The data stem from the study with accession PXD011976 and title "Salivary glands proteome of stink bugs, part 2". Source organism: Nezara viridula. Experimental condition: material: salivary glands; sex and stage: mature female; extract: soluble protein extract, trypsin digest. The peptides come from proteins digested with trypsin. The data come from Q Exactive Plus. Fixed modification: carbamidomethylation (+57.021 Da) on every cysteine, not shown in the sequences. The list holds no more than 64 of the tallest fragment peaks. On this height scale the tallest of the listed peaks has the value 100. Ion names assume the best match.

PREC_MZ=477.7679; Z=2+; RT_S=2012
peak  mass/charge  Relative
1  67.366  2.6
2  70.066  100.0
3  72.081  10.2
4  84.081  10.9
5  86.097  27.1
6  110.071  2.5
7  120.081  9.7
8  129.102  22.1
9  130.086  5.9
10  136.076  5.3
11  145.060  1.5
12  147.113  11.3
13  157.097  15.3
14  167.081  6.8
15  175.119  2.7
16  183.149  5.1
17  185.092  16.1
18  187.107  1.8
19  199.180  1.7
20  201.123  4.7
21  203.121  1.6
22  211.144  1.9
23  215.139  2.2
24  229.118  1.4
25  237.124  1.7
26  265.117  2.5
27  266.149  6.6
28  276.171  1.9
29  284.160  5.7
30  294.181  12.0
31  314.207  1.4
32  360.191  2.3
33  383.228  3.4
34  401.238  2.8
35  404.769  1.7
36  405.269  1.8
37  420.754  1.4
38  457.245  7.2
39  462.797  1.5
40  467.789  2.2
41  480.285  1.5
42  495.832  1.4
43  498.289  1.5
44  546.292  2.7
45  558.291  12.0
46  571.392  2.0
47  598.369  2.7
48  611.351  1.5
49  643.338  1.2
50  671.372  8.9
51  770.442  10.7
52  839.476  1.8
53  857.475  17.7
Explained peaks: 147.11 [y1+ +K], 294.18 [y2+ +F], 457.25 [y3+ +Y], 558.29 [y4+ +T], 671.37 [y5+ +I], 770.44 [y6+ +V], 857.48 [y7+ +S], 185.09 [b2+ +PS], 284.16 [b3+ +V], 498.29 [b5+ +IT], 129.10 [y1-H2O+], 130.09 [y1-NH3+], 276.17 [y2-H2O+], 167.08 [b2-H2O+], 266.15 [b3-H2O+], 480.29 [b5-H2O+], 643.34 [b6-H2O+], 157.10 [a2+], 187.11 [int. SV], 215.14 [int. IT], 237.12 [int. TY-CO], 265.12 [int. TY], 314.21 [int. VIT], 401.24 [int. SVIT], 70.07 [immonium P], 72.08 [immonium V], 84.08 [immonium K-NH3], 86.10 [immonium L/I], 120.08 [immonium F], 136.08 [immonium Y]
Likeliest peptide: PSVITYFK
Conf.: very high, 99%
Lower-ranked matches: none
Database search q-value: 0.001
Protein: Complex I-15 kDa (NEZAVI_LOCUS4467, A0A9P0H4J5)
Taxon: Nezara viridula
Precursor neutral mass: 953.521 Da
Termini: one end was not made by the enzyme
Residues whose order the peaks leave open: none